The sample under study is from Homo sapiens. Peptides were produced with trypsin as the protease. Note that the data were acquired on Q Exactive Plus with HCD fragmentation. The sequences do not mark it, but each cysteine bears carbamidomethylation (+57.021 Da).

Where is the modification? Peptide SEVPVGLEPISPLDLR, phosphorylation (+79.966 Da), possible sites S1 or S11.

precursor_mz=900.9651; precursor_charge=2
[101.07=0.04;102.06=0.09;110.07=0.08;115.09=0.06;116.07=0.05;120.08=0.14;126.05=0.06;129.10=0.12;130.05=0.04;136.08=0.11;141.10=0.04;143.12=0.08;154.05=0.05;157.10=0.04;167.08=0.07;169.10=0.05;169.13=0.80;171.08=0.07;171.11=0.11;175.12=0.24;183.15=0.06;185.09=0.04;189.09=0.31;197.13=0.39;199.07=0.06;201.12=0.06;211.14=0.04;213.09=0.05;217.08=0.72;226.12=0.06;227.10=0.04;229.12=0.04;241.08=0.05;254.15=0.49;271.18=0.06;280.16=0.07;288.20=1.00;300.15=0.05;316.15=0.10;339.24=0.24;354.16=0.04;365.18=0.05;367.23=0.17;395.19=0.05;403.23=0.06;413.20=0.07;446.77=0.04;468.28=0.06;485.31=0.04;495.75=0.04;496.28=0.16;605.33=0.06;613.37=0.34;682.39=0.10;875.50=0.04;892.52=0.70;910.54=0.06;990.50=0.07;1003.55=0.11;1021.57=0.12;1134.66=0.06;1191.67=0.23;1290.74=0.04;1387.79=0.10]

The site that agrees with b2 at 217.08, b3 at 316.15 and y8 at 990.50 is S11 and not S1. The modified residue is S11: SEVPVGLEPIS[+79.9663]PLDLR.

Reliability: 0.99
Peak annotations: 175.12 y1; 288.20 y2; 403.23 y3; 613.37 y5; 990.50 y8; 495.75 y8(2+); 217.08 b2; 316.15 b3; 413.20 b4; 682.39 b7; 1021.57 b10; 271.18 y2-NH3; 892.52 y8-H3PO4; 446.77 y8-H3PO4(2+); 1134.66 y10-H3PO4; 1191.67 y11-H3PO4; 1290.74 y12-H3PO4; 1387.79 y13-H3PO4; 199.07 b2-H2O; 395.19 b4-H2O; 1003.55 b10-H2O; 189.09 a2; 129.10 int VG-CO; 143.12 int GL-CO; 157.10 int VG; 169.13 int VP-CO; 171.11 int GL; 183.15 int PI-CO; 197.13 int VP; 201.12 int EV-CO; 211.14 int PI; 227.10 int EP; 229.12 int EV; 254.15 int PVG; 300.15 int GLE; 367.23 int PVGL; 496.28 int PVGLE; 102.06 immonium E